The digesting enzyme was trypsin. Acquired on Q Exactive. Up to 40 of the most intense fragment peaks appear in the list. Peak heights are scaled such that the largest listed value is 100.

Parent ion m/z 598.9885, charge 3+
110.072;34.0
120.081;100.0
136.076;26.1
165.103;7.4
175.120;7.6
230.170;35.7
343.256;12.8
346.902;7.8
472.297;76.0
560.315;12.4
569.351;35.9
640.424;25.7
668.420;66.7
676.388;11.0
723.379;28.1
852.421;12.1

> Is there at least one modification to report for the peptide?
Yes, the peptide is modified: a TMT 6/10/11-plex tag on the N-terminus.

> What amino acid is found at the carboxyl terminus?
Arginine, symbol R.

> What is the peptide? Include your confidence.
1. [+229.1629]-LEPVFQEYSALNR - 99%

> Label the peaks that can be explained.
120.081 (Imm-F), 136.076 (Imm-Y), 175.120 (y1), 230.170 (intact tag), 343.256 (b1), 472.297 (b2), 560.315 (y5), 569.351 (b3), 640.424 (a4), 668.420 (b4), 723.379 (y6), 852.421 (y7)

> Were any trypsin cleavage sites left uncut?
It has none.

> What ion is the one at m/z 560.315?
Identity of m/z 560.315: y5 - the last 5 residues (SALNR), charge 1+.

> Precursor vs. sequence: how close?
Error -4.4 ppm vs. calculated m/z 598.9911.

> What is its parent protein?
Apolipoprotein A-Ia (apoa1a, O42363), residues 139 to 151.